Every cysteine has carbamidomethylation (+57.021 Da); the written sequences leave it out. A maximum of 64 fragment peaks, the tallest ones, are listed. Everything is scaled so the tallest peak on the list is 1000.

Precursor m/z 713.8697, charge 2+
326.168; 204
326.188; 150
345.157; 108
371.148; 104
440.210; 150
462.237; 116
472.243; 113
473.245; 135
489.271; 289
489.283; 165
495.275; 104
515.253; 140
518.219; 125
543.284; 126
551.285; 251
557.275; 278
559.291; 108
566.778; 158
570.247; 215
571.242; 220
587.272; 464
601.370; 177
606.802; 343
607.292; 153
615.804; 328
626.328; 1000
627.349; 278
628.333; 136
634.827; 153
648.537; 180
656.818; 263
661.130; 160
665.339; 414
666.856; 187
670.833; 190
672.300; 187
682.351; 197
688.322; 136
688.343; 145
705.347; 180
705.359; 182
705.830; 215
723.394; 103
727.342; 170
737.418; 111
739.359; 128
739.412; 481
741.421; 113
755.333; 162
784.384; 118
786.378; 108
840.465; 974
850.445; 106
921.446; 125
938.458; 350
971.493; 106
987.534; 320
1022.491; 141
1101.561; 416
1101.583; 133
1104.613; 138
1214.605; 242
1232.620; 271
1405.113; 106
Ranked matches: {"PVENFTIHGGLSR": "high, 99%"}
Mods: none | Chemical formula: C63H99N19O19 | Calculated mass: 1425.7365 Da | Explained intensity: 50% | Backbone bonds with an ion: 8 of 12 | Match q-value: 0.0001 | Neutral mass: 1425.725 Da | Specificity: one end was not made by the enzyme | Residues the ladder does not order: G9-R13
Labelled peaks:
626.328  y6+
840.465  y8+
739.412  y7+
587.272  b5+
665.339  y12++
938.458  b8+
606.802  y11-H2O++
615.804  y11++
987.534  y9+
656.818  y12-NH3++
551.285  y10++
570.247  b5-NH3+
326.168  b3+
705.359  precursor-NH3++
489.283  y5+
607.292  y11-NH3++
440.210  b4+
688.322  b6+
1101.583  y10+
921.446  b8-NH3+
784.384  b7-NH3+
472.243  y5-NH3+

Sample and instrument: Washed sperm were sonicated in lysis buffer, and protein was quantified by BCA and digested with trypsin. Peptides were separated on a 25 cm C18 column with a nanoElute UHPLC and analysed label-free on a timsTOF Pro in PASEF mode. Conditions of this sample: organism: Macaca fascicularis; material: sperm. The digesting enzyme was trypsin. The mass spectrometer used for acquisition was timsTOF Pro.